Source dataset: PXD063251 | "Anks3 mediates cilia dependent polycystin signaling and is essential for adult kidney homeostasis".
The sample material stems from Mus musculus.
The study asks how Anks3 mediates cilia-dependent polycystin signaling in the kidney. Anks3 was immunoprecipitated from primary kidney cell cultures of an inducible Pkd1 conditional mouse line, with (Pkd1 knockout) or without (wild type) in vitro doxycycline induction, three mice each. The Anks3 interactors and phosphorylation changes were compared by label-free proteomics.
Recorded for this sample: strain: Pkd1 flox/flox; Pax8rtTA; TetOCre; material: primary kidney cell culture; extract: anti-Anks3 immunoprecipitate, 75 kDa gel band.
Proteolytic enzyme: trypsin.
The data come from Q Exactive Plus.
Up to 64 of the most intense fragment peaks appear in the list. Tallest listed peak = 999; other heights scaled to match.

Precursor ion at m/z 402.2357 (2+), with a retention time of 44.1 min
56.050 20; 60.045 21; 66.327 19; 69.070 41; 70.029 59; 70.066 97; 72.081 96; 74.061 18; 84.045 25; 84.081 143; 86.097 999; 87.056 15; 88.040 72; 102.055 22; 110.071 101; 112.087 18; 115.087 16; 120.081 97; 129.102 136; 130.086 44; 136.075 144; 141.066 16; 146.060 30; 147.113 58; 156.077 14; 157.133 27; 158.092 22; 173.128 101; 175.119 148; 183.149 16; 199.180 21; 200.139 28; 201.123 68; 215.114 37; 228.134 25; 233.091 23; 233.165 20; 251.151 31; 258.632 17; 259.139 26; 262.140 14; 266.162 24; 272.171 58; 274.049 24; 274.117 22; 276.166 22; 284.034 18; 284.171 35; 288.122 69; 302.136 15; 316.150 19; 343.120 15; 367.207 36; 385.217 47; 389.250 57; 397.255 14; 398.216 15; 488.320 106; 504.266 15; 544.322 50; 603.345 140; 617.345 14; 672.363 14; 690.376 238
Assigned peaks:
y1 +R	175.119
y2 +T	276.166
y3 +I	389.250
y4 +V	488.320
y5 +D	603.345
y6 +S	690.376
b2 +IS	201.123
b3 +D	316.150
y1-17	158.092
y2-17	259.139
y6-18	672.363
a2	173.128
internal SDV	302.136
immonium S	60.045
immonium V	72.081
immonium T	74.061
immonium L/I	86.097
immonium D	88.040
immonium R-17	112.087
Candidate: ISDVITR (confidence 0.99)
Modifications: none
Chemical formula: C34H62N10O12
Precursor mass error: +2.5 ppm
Bonds covered: 6 of 6
Organism: Mus musculus
Measured neutral mass: 802.457 Da